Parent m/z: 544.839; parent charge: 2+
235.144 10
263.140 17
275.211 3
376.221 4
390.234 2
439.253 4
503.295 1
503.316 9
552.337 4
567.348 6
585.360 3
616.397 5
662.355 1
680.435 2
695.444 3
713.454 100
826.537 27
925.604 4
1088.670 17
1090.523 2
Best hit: YVIPIIDKK
Estimated probability: 99%
Formula: C53H89N11O13
Intensity explained: 95%
Protein: Uncharacterized protein (Amuc_1099, B2UR40)
Taxon: Akkermansia muciniphila
Precursor neutral mass: 1087.663 Da
Explained peaks: 235.144 is a2, 263.140 is b2, 275.211 is y2, 376.221 is b3, 390.234 is y3, 439.253 is internal PIID, 503.316 is y4, 567.348 is internal PIIDK, 616.397 is y5, 695.444 is y6-H2O, 713.454 is y6, 826.537 is y7, 925.604 is y8, 1088.670 is parent

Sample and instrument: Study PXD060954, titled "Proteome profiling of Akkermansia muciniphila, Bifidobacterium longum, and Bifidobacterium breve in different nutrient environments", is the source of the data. The sample is from Akkermansia muciniphila ATCC BAA-835. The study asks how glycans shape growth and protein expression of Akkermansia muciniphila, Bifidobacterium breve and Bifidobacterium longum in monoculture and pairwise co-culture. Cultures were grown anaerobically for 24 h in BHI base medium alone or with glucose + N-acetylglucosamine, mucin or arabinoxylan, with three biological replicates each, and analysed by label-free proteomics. Sample details: strain: ATCC BAA-835; treatment: monoculture; medium: BHI base medium; material: cell pellet; time: 24 h. Protease used: trypsin. Measurements were performed with timsTOF Pro as the instrument.